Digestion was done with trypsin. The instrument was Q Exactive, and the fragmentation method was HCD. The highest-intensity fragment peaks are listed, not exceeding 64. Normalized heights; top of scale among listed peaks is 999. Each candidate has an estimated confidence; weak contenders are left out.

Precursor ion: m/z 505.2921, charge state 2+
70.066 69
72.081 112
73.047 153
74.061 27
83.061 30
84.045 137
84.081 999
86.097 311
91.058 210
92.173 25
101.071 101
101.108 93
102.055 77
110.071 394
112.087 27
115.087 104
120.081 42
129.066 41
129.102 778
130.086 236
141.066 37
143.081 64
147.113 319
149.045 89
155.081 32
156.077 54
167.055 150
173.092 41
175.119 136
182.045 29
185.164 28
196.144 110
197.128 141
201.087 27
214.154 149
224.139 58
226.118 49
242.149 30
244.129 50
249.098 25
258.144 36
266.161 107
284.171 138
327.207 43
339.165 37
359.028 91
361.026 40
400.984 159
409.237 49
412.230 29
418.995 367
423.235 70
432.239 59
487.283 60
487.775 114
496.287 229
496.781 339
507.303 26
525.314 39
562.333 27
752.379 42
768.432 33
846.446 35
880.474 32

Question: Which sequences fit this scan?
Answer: QLDKLQHK
Conf.: 99%

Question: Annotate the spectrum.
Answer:
- y1, 147.113
- y2, 284.171
- y3, 412.230
- y4, 525.314
- y5++, 327.207
- y6, 768.432
- b2, 242.149
- b7++, 432.239
- y1-H2O, 129.102
- y1-NH3, 130.086
- y2-H2O, 266.161
- y4-H2O, 507.303
- b2-H2O, 224.139
- b3-H2O, 339.165
- b7-NH3, 846.446
- b7-H2O++, 423.235
- a1, 101.071
- a2, 214.154
- parent-H2O++, 496.287
- parent-NH3++, 496.781
- immonium Q-NH3, 84.045
- immonium K-NH3, 84.081
- immonium L/I, 86.097
- immonium K, 101.108
- immonium H, 110.071